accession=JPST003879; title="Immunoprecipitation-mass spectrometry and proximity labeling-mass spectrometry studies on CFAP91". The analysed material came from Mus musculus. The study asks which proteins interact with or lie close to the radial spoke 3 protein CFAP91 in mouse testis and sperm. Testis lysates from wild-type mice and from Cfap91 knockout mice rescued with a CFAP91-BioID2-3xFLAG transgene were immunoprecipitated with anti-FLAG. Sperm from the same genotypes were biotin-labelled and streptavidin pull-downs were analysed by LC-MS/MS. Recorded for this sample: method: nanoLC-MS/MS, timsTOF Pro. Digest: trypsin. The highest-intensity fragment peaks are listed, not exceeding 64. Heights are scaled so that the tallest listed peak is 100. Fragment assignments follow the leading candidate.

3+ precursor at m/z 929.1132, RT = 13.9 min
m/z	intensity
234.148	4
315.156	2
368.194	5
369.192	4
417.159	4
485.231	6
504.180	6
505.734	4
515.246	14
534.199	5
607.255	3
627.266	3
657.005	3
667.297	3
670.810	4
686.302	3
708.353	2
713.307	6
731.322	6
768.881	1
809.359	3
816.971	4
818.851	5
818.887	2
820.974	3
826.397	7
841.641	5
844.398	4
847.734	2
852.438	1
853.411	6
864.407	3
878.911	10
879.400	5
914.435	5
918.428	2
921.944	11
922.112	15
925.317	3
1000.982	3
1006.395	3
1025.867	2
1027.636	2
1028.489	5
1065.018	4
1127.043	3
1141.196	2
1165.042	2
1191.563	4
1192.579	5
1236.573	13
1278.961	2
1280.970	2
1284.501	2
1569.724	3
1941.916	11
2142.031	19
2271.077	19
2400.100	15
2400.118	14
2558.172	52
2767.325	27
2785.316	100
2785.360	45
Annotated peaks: y2+ (234.148); y5+ (607.255); y8++ (505.734); y13+ (1569.724); y16++ (921.944); y17+ (1941.916); y19+ (2142.031); y20+ (2271.077); y21+ (2400.118); y23+ (2558.172); b5+ (515.246); b7+ (731.322); b8+ (844.398); y20-H2O++ (1127.043); y21-H2O++ (1191.563); b4-H2O+ (368.194); b7-H2O+ (713.307); b8-H2O+ (826.397); precursor+ (2785.316); internal SAEE (417.159)
What it could be: {"(+57.02)-GLSAEESLVSVSTEDTLFQKEEDSK": 0.40}